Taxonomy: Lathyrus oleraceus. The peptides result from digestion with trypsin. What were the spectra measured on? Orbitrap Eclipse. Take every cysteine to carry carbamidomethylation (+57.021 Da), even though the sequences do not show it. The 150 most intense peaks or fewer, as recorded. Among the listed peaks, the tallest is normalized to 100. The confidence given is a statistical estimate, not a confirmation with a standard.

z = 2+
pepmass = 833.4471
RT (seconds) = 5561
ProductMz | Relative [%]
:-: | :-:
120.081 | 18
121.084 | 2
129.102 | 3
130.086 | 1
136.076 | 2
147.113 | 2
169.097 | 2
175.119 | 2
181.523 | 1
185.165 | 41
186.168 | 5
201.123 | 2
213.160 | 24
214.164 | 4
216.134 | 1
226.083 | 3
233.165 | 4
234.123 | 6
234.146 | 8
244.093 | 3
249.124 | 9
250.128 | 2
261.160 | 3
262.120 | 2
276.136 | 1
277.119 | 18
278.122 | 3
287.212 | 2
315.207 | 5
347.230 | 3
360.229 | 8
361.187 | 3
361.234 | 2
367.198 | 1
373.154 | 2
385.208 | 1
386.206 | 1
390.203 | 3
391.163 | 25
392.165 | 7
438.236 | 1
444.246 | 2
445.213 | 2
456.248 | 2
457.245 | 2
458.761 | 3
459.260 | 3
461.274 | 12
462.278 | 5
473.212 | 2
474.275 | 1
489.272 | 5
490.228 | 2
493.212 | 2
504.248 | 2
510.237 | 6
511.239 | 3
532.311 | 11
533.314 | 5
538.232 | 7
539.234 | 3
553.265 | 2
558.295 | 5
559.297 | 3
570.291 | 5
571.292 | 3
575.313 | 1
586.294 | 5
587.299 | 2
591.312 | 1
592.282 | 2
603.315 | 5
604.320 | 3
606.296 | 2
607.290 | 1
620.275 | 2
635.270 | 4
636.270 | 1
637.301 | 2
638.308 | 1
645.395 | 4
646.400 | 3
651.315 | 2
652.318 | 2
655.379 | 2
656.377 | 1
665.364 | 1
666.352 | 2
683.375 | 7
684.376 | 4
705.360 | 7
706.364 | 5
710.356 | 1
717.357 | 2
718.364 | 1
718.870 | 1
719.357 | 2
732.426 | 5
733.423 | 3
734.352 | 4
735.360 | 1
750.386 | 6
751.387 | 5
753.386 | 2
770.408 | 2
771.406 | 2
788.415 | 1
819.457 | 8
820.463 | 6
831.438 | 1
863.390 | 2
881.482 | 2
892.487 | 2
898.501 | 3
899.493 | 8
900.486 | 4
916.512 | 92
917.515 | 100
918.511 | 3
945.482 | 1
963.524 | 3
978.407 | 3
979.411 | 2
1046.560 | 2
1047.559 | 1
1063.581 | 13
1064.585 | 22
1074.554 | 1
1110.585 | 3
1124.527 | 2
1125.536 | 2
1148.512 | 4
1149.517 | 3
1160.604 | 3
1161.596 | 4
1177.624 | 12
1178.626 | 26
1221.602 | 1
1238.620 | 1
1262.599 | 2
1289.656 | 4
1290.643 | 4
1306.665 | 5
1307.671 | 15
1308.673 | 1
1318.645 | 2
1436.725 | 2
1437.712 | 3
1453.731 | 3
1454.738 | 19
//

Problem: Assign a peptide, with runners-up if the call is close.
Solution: VIFENFPSSLANLSK
Certainty: almost certain

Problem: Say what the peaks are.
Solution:
m/z 917.515: y9 13C
m/z 916.512: y9
m/z 185.165: a2
m/z 391.163: internal-FEN
m/z 213.160: b2
m/z 277.119: internal-FE
m/z 120.081: imm F
m/z 1063.581: y10
m/z 1177.624: y11
m/z 461.274: y4
m/z 532.311: y5
m/z 249.124: internal-FE-CO
m/z 899.493: y9-NH3
m/z 360.229: b3
m/z 234.146: y2
m/z 819.457: y8
m/z 538.232: internal-FENF
m/z 392.165: internal-FEN 13C
m/z 820.463: y8 13C
m/z 750.386: b6
m/z 234.123: internal-NF-CO
m/z 186.168: a2 13C
m/z 751.387: b6 13C
m/z 1306.665: y12
m/z 570.291: internal-PSSLAN
m/z 533.314: y5 13C
m/z 489.272: b4
m/z 462.278: y4 13C
m/z 732.426: y7
m/z 603.315: b5
m/z 586.294: b5-NH3
m/z 645.395: y6
m/z 214.164: b2 13C
m/z 233.165: internal-IF-CO
m/z 733.423: y7 13C
m/z 244.093: internal-EN
m/z 278.122: internal-FE 13C
m/z 390.203: internal-IFE
m/z 347.230: y3
m/z 261.160: internal-IF
m/z 604.320: b5 13C
m/z 571.292: internal-PSSLAN 13C
m/z 539.234: internal-FENF 13C
m/z 129.102: y1-H2O
m/z 918.511: y9 13C2
m/z 459.260: y9^2 13C
m/z 1160.604: y11-NH3
m/z 458.761: y9^2
m/z 646.400: y6 13C
m/z 898.501: y9-H2O
m/z 1453.731: y13
m/z 226.083: internal-EN-H2O
m/z 262.120: internal-NF
m/z 587.299: b5-NH3 13C
m/z 361.234: b3 13C
m/z 147.113: y1
m/z 201.123: internal-SL
m/z 456.248: internal-PSSLA
m/z 121.084: imm F 13C
m/z 1046.560: y10-NH3
m/z 504.248: internal-IFEN
m/z 444.246: y4-NH3
m/z 373.154: internal-FEN-H2O
m/z 250.128: internal-FE-CO 13C
m/z 386.206: internal-SLAN
m/z 216.134: y2-H2O
m/z 385.208: internal-PSSL
m/z 1047.559: y10-NH3 13C
m/z 130.086: y1-NH3

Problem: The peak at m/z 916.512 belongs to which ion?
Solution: For m/z 916.512, the assignment is y9: the last 9 residues (PSSLANLSK), charge 1+.